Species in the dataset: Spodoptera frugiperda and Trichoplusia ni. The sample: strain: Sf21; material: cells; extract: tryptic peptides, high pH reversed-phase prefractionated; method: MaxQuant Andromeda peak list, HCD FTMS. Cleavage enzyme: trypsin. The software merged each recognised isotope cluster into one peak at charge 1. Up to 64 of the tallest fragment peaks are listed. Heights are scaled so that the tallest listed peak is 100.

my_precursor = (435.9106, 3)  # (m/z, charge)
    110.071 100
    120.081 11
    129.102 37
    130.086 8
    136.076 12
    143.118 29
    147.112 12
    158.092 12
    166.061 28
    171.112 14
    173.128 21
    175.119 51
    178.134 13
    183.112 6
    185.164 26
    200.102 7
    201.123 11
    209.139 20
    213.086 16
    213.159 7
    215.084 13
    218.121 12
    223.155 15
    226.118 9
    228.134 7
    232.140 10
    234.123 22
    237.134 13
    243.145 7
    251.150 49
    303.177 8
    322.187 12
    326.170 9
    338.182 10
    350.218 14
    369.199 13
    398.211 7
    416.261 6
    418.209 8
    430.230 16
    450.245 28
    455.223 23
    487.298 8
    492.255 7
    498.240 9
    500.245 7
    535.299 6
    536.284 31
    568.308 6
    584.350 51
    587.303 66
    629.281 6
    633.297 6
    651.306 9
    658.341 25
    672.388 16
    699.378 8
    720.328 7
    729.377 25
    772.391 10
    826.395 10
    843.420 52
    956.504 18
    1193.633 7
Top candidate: LHVINAAHQFR (prob. 99%)
Modifications: none
Intensity explained: 50%
Bond coverage: 9 of 10
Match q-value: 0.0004
Annotated peaks:
immonium H	110.071
immonium F	120.081
y1-NH3+	158.092
y1+	175.119
VI-CO internal	185.164
HV-CO internal	209.139
VI internal	213.159
a2+	223.155
IN internal	228.134
HV internal	237.134
b2+	251.150
y2+	322.187
b3+	350.218
precursor-NH3+++	430.230
y3+	450.245
y4+	587.303
y5+	658.341
y6+	729.377
y7-NH3+	826.395
y7+	843.420
y8+	956.504